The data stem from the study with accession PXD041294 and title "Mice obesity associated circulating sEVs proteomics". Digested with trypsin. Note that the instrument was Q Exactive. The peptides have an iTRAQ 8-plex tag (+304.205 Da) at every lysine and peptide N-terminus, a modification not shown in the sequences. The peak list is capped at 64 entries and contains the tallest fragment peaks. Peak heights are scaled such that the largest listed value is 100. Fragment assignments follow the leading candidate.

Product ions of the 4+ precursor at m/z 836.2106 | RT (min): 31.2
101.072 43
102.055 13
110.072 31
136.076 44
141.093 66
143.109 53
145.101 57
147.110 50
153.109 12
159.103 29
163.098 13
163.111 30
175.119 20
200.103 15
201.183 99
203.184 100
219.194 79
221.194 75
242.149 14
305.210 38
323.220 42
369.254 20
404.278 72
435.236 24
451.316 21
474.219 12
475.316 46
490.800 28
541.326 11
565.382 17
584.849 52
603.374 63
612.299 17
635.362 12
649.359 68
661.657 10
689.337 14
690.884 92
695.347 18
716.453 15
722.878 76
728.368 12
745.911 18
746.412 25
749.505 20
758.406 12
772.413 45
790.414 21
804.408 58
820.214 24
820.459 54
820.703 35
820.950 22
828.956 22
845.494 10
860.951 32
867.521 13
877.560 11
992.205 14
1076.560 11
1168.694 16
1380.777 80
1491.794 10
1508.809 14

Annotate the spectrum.
175.119 (y1), 435.236 (y3), 867.521 (y4), 1380.777 (y9), 690.884 (y9^2+), 1508.809 (y10), 369.254 (b1^2+), 490.800 (b4^2+), 541.326 (b5^2+), 1168.694 (b6), 584.849 (b6^2+), 649.359 (b7^2+), 722.878 (b8^2+), 804.408 (b9^2+), 860.951 (b10^2+), 1491.794 (y10-NH3), 745.911 (y10-H2O^2+), 746.412 (y10-NH3^2+), 101.072 (imm(Q)), 102.055 (imm(E)), 136.076 (imm(Y)), 305.210 (whole tag)

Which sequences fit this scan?
KGGETSEM[Oxidation]YLIQPDTSIKPYR
Probability correct: 0.99
Next best: -

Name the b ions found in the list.
b1, b4, b5, b6, b7, b8, b9 and b10.

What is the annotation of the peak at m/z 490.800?
The signal at m/z 490.800 is annotated b4^2+: the first 4 residues (KGGE), charge 2+.

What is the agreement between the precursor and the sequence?
With a calculated m/z of 836.2099, the error comes to +0.8 ppm.